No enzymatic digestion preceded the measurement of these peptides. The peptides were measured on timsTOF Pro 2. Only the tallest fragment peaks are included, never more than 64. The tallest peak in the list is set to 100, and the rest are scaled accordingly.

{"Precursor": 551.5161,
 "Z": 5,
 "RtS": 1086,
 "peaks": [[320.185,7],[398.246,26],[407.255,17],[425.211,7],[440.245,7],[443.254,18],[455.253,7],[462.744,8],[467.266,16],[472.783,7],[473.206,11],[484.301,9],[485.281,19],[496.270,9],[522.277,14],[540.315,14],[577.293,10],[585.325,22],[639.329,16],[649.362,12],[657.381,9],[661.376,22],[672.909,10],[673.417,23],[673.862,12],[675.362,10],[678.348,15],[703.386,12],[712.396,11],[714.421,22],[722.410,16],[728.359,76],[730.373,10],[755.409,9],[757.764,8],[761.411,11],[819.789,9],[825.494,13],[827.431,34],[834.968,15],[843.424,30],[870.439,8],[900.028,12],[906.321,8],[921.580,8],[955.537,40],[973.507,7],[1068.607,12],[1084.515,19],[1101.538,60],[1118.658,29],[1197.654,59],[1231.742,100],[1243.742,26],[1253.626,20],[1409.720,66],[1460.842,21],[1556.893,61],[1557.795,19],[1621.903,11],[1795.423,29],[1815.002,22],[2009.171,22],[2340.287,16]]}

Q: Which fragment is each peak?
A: 407.255 [y3], 522.277 [y4], 1118.658 [y9], 1231.742 [y10], 672.909 [y11^2], 1556.893 [y13], 900.028 [y15^2], 714.421 [y18^3], 398.246 [b3], 485.281 [b4], 728.359 [b6], 827.431 [b7], 955.537 [b8], 1068.607 [b9], 1197.654 [b10], 1409.720 [b12], 761.411 [y6-17], 834.968 [y14-17^2], 2009.171 [y17-17], 467.266 [b4-18], 639.329 [b11-17^2], 484.301 [internal RAKQ]

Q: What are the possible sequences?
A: RQISQDVKLEPDILLRAKQDFLK
Chance of being right: 99%
Could also be: -

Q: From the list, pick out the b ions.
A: b3, b4, b6, b7, b8, b9, b10 and b12.

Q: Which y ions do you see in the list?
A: y3, y4, y9, y10, y11, y13, y15 and y18.